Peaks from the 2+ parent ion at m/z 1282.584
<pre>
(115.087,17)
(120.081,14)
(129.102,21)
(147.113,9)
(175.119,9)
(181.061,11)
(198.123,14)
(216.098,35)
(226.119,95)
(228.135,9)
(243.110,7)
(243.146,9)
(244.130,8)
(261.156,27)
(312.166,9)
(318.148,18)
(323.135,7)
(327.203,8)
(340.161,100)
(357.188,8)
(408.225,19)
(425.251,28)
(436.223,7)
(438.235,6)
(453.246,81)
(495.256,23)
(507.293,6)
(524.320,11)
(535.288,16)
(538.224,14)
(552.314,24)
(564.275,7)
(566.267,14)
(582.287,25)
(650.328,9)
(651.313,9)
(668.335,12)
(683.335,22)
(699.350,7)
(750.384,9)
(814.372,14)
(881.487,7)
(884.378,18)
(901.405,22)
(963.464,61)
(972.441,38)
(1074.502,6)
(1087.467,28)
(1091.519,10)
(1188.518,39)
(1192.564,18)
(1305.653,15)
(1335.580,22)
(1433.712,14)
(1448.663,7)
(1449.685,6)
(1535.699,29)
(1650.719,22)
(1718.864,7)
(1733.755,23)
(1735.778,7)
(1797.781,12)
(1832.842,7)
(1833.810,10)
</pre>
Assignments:
120.081  imm F
129.102  y_1-H2O
147.113  y_1
216.098  b_2
243.146  y_2-H2O
244.130  y_2-NH3
261.156  y_2
327.203  int. NLV
340.161  int. PQN
408.225  y_3
453.246  int. PQNL
495.256  y_4
538.224  b_5-NH3
552.314  int. PQNLV
564.275  y_5-H2O
582.287  y_5
650.328  b_6-H2O
651.313  b_6-NH3
668.335  b_6
683.335  y_6
699.350  int. PQNLVM(+15.99)
750.384  b_7-NH3
884.378  y_7-NH3
901.405  y_7
972.441  y_8
1087.467  y_9
1188.518  y_10
1335.580  y_11
1448.663  y_12
1535.699  y_13
1650.719  y_14
1733.755  y_15-CH4SO
1832.842  y_16-CH4SO
Ranked matches:
1. SQPQNLVM(+15.99)DSLFTDAW(+31.99)TSSFNK (confidence 0.90)
Backbone bonds with an ion: 16 of 21
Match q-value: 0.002

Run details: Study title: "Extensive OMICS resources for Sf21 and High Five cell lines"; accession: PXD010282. Species listed for the study: Spodoptera frugiperda and Trichoplusia ni. The sample was digested using trypsin. Processing: isotope clusters collapsed and converted to charge 1; other peaks left as measured.